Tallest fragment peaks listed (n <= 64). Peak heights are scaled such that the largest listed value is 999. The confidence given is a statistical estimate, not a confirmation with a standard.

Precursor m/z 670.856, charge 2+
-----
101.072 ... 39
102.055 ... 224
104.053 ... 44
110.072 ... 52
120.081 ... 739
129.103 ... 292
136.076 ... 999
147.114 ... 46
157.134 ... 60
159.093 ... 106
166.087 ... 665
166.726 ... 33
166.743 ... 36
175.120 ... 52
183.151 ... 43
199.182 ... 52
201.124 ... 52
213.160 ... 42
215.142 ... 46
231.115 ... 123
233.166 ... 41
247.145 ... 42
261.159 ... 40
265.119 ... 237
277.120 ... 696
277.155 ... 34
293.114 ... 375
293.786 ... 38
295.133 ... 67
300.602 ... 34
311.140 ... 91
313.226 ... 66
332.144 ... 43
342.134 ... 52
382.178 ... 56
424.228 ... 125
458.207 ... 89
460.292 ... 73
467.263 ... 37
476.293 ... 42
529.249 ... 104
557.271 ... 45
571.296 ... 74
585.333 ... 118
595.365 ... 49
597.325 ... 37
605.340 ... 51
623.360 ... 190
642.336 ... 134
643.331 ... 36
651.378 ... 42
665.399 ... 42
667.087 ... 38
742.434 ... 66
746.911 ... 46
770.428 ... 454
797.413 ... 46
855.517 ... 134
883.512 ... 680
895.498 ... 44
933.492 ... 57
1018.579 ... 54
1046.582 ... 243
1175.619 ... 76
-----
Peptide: KLAFYFIYEF - 0.99
Modified residues: none
Formula: C71H93N11O15
Calculated mass: 1339.6853 Da
Share of listed intensity explained: 76%
Bond coverage: 7 of 9
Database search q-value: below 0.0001
Source protein: Outer membrane porin (DVU_0797, Q72DY2)
Position in protein: 467-476
Species: Nitratidesulfovibrio vulgaris
What each peak is: y1 (166.09), y2 (295.13), b3 (313.23), b4 (460.29), b5 (623.36), b6 (770.43), b7 (883.51), b8 (1046.58), b9 (1175.62), y2-H2O (277.12), a5 (595.37), a6 (742.43), a7 (855.52), a8 (1018.58), int(FI-CO) (233.17), int(FI) (261.16), int(YE-CO) (265.12), int(IY) (277.16), int(YE) (293.11), int(FY) (311.14), int(AFY) (382.18), int(YFI) (424.23), int(FYF) (458.21), int(AFYF) (529.25), int(FYFI) (571.30), imm E (102.06), imm F (120.08), imm Y (136.08)

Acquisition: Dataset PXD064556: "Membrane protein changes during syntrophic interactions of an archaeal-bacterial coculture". The study covers Nitratidesulfovibrio vulgaris str. Hildenborough and Methanococcus maripaludis S2. Sample conditions: material: whole cells; medium: CCMA medium, anaerobic, 37 °C; time: stationary phase. The proteins were cleaved with trypsin. Instrument: Orbitrap Exploris 480; fragmentation: HCD.